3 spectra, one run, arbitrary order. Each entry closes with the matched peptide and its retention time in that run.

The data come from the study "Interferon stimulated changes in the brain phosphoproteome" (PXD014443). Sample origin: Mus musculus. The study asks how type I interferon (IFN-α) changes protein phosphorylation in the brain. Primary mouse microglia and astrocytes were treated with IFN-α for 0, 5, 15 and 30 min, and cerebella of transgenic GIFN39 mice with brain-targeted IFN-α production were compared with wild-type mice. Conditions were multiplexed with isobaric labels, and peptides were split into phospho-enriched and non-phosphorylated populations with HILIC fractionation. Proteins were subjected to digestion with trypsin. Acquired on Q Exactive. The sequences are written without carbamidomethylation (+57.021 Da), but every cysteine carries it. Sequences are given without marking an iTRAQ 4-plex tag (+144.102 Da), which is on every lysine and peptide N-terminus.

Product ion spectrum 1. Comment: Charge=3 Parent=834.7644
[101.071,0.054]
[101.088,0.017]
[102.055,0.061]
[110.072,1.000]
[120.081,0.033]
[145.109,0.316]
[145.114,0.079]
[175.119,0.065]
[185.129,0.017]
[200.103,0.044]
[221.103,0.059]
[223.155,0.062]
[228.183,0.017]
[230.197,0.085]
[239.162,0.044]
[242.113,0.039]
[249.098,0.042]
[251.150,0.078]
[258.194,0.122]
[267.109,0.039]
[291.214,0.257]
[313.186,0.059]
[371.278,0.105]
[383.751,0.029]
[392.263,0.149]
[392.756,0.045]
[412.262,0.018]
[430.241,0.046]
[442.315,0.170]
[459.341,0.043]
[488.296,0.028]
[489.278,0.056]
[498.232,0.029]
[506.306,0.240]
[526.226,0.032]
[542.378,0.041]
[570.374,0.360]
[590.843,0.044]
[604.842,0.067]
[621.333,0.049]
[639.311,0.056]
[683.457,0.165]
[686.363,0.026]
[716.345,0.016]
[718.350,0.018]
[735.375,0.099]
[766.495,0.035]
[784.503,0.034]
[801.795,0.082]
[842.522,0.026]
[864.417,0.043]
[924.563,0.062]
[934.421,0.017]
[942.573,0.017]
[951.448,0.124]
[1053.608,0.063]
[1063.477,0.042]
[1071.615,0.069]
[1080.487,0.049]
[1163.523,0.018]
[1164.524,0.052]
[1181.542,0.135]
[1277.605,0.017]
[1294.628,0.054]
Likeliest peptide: ILAQITGTEHLTESENDNTK, 0.90
Interpreted peaks:
[101.071,0.054] "imm. Q"
[101.088,0.017] "?"
[102.055,0.061] "imm. E"
[110.072,1.000] "imm. H"
[120.081,0.033] "?"
[145.109,0.316] "cleaved tag"
[145.114,0.079] "?"
[175.119,0.065] "?"
[185.129,0.017] "int(LA)"
[200.103,0.044] "int(AQ)"
[221.103,0.059] "?"
[223.155,0.062] "int(HL-CO)"
[228.183,0.017] "?"
[230.197,0.085] "a1"
[239.162,0.044] "?"
[242.113,0.039] "?"
[249.098,0.042] "int(EH-H2O)"
[251.150,0.078] "int(HL)"
[258.194,0.122] "b1"
[267.109,0.039] "int(EH)"
[291.214,0.257] "y1"
[313.186,0.059] "int(LAQ)"
[371.278,0.105] "b2"
[383.751,0.029] "?"
[392.263,0.149] "y2"
[392.756,0.045] "?"
[412.262,0.018] "?"
[430.241,0.046] "?"
[442.315,0.170] "b3"
[459.341,0.043] "?"
[488.296,0.028] "y3-H2O"
[489.278,0.056] "y3-NH3"
[498.232,0.029] "?"
[506.306,0.240] "y3"
[526.226,0.032] "?"
[542.378,0.041] "a4"
[570.374,0.360] "b4"
[590.843,0.044] "?"
[604.842,0.067] "b10(2+)"
[621.333,0.049] "y4"
[639.311,0.056] "?"
[683.457,0.165] "b5"
[686.363,0.026] "?"
[716.345,0.016] "y11(2+)"
[718.350,0.018] "y5-NH3"
[735.375,0.099] "y5"
[766.495,0.035] "b6-H2O"
[784.503,0.034] "b6"
[801.795,0.082] "?"
[842.522,0.026] "?"
[864.417,0.043] "y6"
[924.563,0.062] "b8-H2O"
[934.421,0.017] "y7-NH3"
[942.573,0.017] "b8"
[951.448,0.124] "y7"
[1053.608,0.063] "b9-H2O"
[1063.477,0.042] "?"
[1071.615,0.069] "b9"
[1080.487,0.049] "y8"
[1163.523,0.018] "y9-H2O"
[1164.524,0.052] "y9-NH3"
[1181.542,0.135] "y9"
[1277.605,0.017] "y10-NH3"
[1294.628,0.054] "y10"
Retention time: 112.2 min

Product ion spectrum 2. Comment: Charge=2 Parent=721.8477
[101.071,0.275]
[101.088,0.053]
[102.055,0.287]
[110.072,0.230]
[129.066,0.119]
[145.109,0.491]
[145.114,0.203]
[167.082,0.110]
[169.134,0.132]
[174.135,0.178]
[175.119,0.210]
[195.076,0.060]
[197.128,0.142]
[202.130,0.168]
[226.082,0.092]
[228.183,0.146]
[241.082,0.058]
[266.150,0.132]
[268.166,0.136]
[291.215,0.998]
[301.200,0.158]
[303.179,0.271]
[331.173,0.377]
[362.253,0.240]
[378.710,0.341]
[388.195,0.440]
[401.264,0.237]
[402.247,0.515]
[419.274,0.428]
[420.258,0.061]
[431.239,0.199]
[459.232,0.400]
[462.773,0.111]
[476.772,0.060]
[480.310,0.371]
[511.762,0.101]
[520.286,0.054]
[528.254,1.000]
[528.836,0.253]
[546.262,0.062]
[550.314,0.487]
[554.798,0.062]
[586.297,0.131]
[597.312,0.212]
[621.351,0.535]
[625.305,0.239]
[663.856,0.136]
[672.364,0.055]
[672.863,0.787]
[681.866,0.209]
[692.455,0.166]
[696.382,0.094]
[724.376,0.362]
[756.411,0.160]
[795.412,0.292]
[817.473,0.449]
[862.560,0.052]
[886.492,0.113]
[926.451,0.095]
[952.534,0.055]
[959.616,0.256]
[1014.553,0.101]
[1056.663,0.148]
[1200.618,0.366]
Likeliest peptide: GTQVSCSCQK, 0.90
Interpreted peaks:
[101.071,0.275] "imm. Q"
[101.088,0.053] "?"
[102.055,0.287] "?"
[110.072,0.230] "?"
[129.066,0.119] "?"
[145.109,0.491] "cleaved tag"
[145.114,0.203] "?"
[167.082,0.110] "?"
[169.134,0.132] "?"
[174.135,0.178] "a1"
[175.119,0.210] "?"
[195.076,0.060] "?"
[197.128,0.142] "?"
[202.130,0.168] "b1"
[226.082,0.092] "?"
[228.183,0.146] "?"
[241.082,0.058] "?"
[266.150,0.132] "?"
[268.166,0.136] "?"
[291.215,0.998] "y1"
[301.200,0.158] "?"
[303.179,0.271] "b2"
[331.173,0.377] "?"
[362.253,0.240] "?"
[378.710,0.341] "?"
[388.195,0.440] "?"
[401.264,0.237] "y2-H2O"
[402.247,0.515] "y2-NH3"
[419.274,0.428] "y2"
[420.258,0.061] "?"
[431.239,0.199] "b3"
[459.232,0.400] "?"
[462.773,0.111] "?"
[476.772,0.060] "?"
[480.310,0.371] "?"
[511.762,0.101] "?"
[520.286,0.054] "?"
[528.254,1.000] "?"
[528.836,0.253] "?"
[546.262,0.062] "?"
[550.314,0.487] "?"
[554.798,0.062] "?"
[586.297,0.131] "?"
[597.312,0.212] "?"
[621.351,0.535] "?"
[625.305,0.239] "?"
[663.856,0.136] "?"
[672.364,0.055] "?"
[672.863,0.787] "?"
[681.866,0.209] "?"
[692.455,0.166] "?"
[696.382,0.094] "?"
[724.376,0.362] "?"
[756.411,0.160] "?"
[795.412,0.292] "?"
[817.473,0.449] "?"
[862.560,0.052] "?"
[886.492,0.113] "?"
[926.451,0.095] "?"
[952.534,0.055] "?"
[959.616,0.256] "?"
[1014.553,0.101] "?"
[1056.663,0.148] "?"
[1200.618,0.366] "?"
Retention time: 62.9 min

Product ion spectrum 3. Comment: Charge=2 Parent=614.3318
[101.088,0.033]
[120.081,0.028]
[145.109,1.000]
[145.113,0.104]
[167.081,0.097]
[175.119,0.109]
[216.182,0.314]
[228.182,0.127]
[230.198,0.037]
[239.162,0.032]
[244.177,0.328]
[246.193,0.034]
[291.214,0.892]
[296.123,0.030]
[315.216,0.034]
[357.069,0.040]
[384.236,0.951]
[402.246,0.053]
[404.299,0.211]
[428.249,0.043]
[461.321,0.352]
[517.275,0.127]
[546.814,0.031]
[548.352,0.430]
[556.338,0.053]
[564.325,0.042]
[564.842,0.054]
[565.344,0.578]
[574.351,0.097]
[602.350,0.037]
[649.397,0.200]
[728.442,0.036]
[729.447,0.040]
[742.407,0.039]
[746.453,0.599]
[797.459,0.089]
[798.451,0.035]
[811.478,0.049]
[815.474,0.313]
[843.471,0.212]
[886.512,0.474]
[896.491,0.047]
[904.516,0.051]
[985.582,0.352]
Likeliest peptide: VAS[Phospho]PTSGLK, 0.99
Interpreted peaks:
[101.088,0.033] "?"
[120.081,0.028] "?"
[145.109,1.000] "cleaved tag"
[145.113,0.104] "?"
[167.081,0.097] "?"
[175.119,0.109] "?"
[216.182,0.314] "a1"
[228.182,0.127] "?"
[230.198,0.037] "?"
[239.162,0.032] "?"
[244.177,0.328] "b1"
[246.193,0.034] "?"
[291.214,0.892] "y1"
[296.123,0.030] "?"
[315.216,0.034] "b2"
[357.069,0.040] "?"
[384.236,0.951] "b3-H3PO4"
[402.246,0.053] "?"
[404.299,0.211] "y2"
[428.249,0.043] "?"
[461.321,0.352] "y3"
[517.275,0.127] "?"
[546.814,0.031] "?"
[548.352,0.430] "y4"
[556.338,0.053] "?"
[564.325,0.042] "?"
[564.842,0.054] "?"
[565.344,0.578] "prec-H3PO4(2+)"
[574.351,0.097] "?"
[602.350,0.037] "?"
[649.397,0.200] "y5"
[728.442,0.036] "y6-H2O"
[729.447,0.040] "?"
[742.407,0.039] "?"
[746.453,0.599] "y6"
[797.459,0.089] "?"
[798.451,0.035] "?"
[811.478,0.049] "?"
[815.474,0.313] "y7-H3PO4"
[843.471,0.212] "?"
[886.512,0.474] "y8-H3PO4"
[896.491,0.047] "?"
[904.516,0.051] "?"
[985.582,0.352] "?"
Retention time: 72.0 min